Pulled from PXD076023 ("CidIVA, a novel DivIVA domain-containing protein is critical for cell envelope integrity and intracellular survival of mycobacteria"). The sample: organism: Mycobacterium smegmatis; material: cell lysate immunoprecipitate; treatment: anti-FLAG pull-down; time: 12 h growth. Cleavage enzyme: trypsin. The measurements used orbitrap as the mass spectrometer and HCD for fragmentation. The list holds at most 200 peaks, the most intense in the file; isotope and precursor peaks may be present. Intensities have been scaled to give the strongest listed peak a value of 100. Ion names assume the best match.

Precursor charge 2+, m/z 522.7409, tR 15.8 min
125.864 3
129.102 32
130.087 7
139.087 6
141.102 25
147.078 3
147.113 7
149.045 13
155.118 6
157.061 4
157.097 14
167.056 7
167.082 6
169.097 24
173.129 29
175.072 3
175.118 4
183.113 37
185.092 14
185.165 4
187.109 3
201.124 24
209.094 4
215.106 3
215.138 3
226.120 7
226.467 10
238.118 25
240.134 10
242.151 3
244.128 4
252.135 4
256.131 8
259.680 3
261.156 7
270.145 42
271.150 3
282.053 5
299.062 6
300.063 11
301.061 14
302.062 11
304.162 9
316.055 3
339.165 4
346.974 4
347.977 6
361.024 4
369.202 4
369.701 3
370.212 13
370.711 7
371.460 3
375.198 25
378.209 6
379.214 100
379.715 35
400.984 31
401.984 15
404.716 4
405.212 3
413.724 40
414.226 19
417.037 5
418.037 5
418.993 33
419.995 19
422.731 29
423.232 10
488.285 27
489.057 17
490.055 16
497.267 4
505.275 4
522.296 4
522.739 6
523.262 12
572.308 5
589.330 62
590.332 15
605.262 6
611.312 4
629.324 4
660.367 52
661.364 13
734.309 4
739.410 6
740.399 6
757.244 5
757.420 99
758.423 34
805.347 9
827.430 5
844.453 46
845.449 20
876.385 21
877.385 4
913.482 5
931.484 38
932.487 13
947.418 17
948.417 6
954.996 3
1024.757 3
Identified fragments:
141.102: a2+
169.097: b2+
175.118: y1+
240.134: b3+
304.162: y2+
522.739: parent++
605.262: y4+
734.309: y5+
805.347: y6+
876.385: y7+
877.385: y7+ 13C
947.418: y8+
948.417: y8+ 13C
Possible peptides:
1. PAAAEWDER (prob. 85%)
Modified residues: none | Monoisotopic mass: 1043.4672 Da | Matched intensity: 10% | Bonds covered: 7 of 8 | Observed mass: 1043.467 Da